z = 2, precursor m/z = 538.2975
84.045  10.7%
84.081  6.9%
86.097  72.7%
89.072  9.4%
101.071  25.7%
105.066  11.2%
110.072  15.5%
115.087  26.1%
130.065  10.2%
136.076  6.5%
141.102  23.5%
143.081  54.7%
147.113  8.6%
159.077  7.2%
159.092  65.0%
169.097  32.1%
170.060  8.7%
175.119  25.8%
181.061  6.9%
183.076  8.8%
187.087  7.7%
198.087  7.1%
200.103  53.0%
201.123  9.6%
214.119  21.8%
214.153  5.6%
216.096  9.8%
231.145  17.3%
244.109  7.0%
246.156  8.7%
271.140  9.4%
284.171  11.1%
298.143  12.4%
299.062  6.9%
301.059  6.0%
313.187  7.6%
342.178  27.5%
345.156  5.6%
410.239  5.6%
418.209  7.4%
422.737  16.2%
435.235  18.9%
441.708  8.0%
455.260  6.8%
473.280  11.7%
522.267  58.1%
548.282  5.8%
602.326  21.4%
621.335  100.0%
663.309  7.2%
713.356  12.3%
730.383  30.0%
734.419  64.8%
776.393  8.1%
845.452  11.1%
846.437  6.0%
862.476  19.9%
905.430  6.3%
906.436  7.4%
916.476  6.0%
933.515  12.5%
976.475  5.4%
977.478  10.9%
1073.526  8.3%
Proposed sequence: AAAQIVSPYR
Reliability: firm, 99%
Theoretical neutral mass: 1074.5822 Da
Error: -1.6 ppm
Matched intensity: 57%
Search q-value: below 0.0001
Neutral mass: 1074.580 Da
Order not fixed by the main ion series: P8-Y9
Assigned peaks:
mz,ion
175.12,y1
435.24,y3
522.27,y4
621.34,y5
734.42,y6
862.48,y7
933.52,y8
143.08,b2
214.12,b3
342.18,b4
455.26,b5
418.21,y3-NH3
845.45,y7-NH3
422.74,y7-H2O^2+
115.09,a2
200.10,int. AQ
271.14,int. AAQ
313.19,int. AQI
84.05,immonium Q-NH3
86.10,immonium L/I
101.07,immonium Q
136.08,immonium Y
Another precursor seems to contribute: TGWQENIAR, 2+, precursor 537.77. Ions: b2 159.08, y2 246.16, b3 345.16, y4 473.28, y5 602.33, y6 730.38

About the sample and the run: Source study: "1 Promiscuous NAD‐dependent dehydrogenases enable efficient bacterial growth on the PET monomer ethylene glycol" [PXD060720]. The analysed material came from Paracoccus denitrificans SD1. Experimental condition: material: cells. Proteolytic enzyme: trypsin. Fragmentation was carried out by HCD, with Orbitrap Exploris 480 as the instrument.